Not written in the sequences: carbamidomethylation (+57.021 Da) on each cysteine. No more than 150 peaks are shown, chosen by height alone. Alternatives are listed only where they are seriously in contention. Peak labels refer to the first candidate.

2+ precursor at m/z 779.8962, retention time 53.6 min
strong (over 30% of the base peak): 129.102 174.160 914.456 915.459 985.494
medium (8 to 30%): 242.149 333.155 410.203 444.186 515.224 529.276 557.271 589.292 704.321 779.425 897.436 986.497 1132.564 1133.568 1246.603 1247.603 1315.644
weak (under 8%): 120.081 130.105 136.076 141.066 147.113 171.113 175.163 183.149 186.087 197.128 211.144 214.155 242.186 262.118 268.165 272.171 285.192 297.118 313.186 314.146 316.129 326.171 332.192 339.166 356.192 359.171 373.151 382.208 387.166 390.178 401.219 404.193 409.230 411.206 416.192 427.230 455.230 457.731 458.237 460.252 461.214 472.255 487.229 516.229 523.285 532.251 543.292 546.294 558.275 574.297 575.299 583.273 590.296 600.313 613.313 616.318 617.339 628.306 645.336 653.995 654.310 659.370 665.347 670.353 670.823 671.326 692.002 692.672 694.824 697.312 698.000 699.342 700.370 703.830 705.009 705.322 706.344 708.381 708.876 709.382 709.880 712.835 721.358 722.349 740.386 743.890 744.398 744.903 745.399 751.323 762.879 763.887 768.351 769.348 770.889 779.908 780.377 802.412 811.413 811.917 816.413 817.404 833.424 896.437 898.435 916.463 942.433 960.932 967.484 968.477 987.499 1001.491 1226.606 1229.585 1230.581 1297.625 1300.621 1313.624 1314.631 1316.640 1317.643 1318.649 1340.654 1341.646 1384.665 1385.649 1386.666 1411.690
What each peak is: 147.113 (y1), 332.192 (y3), 460.252 (y4), 589.292 (y5), 704.321 (y6), 817.404 (y7), 914.456 (y8), 457.731 (y8++), 985.494 (y9), 1132.564 (y10), 1246.603 (y11), 1317.643 (y12), 242.149 (b3), 313.186 (b4), 427.230 (b5), 574.297 (b6), 645.336 (b7), 1341.646 (b13), 129.102 (y1-H2O), 897.436 (y8-NH3), 967.484 (y9-H2O), 1229.585 (y11-NH3), 1300.621 (y12-NH3), 410.203 (b5-NH3), 557.271 (b6-NH3), 628.306 (b7-NH3), 214.155 (a3), 285.192 (a4), 617.339 (a7), 770.889 (precursor-H2O++), 171.113 (internal GI), 183.149 (internal PL-CO), 186.087 (internal AN), 211.144 (internal PL), 262.118 (internal NF), 314.146 (internal QNA), 326.171 (internal PLD), 333.155 (internal ANF), 356.192 (internal GIAN), 404.193 (internal ANFA), 583.273 (internal PLDEQ), 697.312 (internal PLDEQN), 120.081 (imm. F), 130.105 (y1-H2O 13C), 411.206 (b5-NH3 13C), 458.237 (y8++ 13C), 558.275 (b6-NH3 13C), 575.299 (b6 13C), 590.296 (y5 13C), 705.322 (y6 13C), 898.435 (y8-NH3 13C), 915.459 (y8 13C), 916.463 (y8 13C2), 986.497 (y9 13C), 987.499 (y9 13C2), 1133.568 (y10 13C), 1230.581 (y11-NH3 13C), 1247.603 (y11 13C), 1318.649 (y12 13C)
Proposed peptides:
- AGIANFAPLDEQNAK (99%)
Modified residues: none | Calculated monoisotopic mass: 1557.7787 Da | Mass error: -0.6 ppm | Explained intensity: 60% | Cleavages seen: 12 of 14 | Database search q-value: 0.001 | Residues the ladder does not order: A1-I3

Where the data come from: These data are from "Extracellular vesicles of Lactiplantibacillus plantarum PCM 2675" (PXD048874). Proteins carried in extracellular vesicles of the probiotic Lactiplantibacillus plantarum PCM 2675 were identified by shotgun proteomics. Vesicles were isolated from cells grown on MRS agar, and two biological replicates were analysed; there is no comparison group in this dataset. Protease: trypsin. The instrument was Q Exactive HF.